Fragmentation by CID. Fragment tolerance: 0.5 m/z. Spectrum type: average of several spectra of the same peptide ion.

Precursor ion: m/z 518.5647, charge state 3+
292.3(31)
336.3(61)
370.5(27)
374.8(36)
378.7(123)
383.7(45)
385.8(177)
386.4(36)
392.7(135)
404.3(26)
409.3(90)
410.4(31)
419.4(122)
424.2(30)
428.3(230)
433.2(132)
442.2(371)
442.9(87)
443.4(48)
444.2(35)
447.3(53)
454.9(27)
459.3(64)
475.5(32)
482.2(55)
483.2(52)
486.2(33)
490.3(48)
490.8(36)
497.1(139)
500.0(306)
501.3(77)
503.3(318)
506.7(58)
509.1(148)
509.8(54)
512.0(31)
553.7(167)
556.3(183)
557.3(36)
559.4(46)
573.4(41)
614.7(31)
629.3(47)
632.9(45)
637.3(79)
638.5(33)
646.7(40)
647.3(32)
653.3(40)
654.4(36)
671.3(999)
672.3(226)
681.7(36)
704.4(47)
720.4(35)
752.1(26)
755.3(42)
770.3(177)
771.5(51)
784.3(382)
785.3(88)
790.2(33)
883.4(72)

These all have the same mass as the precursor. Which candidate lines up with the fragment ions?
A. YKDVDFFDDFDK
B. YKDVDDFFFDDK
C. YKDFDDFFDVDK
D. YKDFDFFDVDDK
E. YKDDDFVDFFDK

Candidate E, YKDDDFVDFFDK. The b and y ion matches total 6 for A, 9 for B, 8 for C, 5 for D and 17 for E.

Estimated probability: 99%
Fragment assignments:
  409.3 y3
  556.3 y4
  671.3 y5
  770.3 y6
  385.8 y6++
  459.3 y7++
  637.3 b5
  784.3 b6
  392.7 b6++
  883.4 b7
  442.2 b7++
  500.0 b8++
  653.3 y5-H2O
  433.2 b7-H2O++
  410.4 y3 13C
  557.3 y4 13C
  672.3 y5 13C
  785.3 b6 13C